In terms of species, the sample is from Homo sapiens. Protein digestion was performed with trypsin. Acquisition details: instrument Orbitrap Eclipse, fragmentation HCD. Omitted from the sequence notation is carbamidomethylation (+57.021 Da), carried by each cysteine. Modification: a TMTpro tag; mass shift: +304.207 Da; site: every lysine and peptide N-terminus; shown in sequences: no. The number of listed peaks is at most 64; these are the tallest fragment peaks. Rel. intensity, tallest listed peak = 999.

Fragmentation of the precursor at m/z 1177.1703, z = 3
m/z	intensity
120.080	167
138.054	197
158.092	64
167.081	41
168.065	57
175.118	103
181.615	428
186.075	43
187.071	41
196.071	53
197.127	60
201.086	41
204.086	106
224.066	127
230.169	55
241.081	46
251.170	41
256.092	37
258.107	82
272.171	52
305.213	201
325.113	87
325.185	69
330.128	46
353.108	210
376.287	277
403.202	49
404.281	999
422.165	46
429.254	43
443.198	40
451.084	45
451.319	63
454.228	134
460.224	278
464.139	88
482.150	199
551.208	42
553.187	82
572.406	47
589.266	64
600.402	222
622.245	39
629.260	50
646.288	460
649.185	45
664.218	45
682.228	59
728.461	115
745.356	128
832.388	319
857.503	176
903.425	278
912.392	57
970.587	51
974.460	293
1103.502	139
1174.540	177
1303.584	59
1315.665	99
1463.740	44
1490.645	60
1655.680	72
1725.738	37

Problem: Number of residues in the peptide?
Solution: Its length is 31 residues.

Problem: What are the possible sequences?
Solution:
- VPVQEIDDDFFPS(ph)S(ph)GEEAEAASVGEGGGGGR (99%)

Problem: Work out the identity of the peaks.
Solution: y1 = 175.118; y5 = 403.202; y6 = 460.224; y7 = 589.266; y8 = 646.288; y9 = 745.356; y10 = 832.388; y11 = 903.425; y12 = 974.460; y13 = 1103.502; y14 = 1174.540; y15 = 1303.584; b1 = 404.281; b3 = 600.402; b4 = 728.461; b5 = 857.503; b6 = 970.587; b9 = 1315.665; y1-17 = 158.092; y6-17 = 443.198; y8-17 = 629.260; a1 = 376.287; a3 = 572.406; GE internal = 187.071; PV internal = 197.127; EA internal = 201.086; QE internal = 258.107; PVQ internal = 325.185; EEA internal = 330.128; PVQE internal = 454.228; immonium F = 120.080; intact tag = 305.213

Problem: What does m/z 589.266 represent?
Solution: The ion y7 accounts for m/z 589.266: the last 7 residues (EGGGGGR), charge 1+.

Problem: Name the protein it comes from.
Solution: DNA excision repair protein ERCC-6 (ERCC6, Q03468), residues 417 to 447.

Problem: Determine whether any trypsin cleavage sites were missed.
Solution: No, none.